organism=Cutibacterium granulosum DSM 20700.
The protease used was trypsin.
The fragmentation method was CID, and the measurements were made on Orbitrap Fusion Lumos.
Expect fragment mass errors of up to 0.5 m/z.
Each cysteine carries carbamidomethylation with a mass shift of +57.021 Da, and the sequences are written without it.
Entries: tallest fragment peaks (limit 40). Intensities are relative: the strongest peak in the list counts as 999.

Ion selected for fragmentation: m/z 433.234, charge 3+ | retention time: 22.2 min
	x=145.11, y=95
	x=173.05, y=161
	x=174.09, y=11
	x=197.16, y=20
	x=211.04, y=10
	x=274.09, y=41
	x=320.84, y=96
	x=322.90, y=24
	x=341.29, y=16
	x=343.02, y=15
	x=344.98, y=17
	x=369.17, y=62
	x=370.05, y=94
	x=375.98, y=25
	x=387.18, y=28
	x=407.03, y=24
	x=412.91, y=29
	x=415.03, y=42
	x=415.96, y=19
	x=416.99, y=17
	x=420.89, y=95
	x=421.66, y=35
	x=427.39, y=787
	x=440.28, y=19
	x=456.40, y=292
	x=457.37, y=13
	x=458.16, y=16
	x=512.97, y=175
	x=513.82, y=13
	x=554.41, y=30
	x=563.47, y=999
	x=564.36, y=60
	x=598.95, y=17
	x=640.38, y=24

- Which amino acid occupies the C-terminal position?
  It is arginine (R).

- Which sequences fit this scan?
  TATIAAESGLHAR
Reliability: almost certain, 99%

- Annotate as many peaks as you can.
  563.47: y11^2
427.39: precursor-18^3
456.40: y9^2
512.97: y10^2
173.05: b2
320.84: y6^2 or b7-18^2
145.11: a2
420.89: y8^2
370.05: y11-18^3 or b4-17
369.17: b4-18
274.09: b3
387.18: b4

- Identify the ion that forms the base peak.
  You are looking at y11^2 at m/z 563.47, which corresponds to the last 11 residues (TIAAESGLHAR), charge 2+.

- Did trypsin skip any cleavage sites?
  No.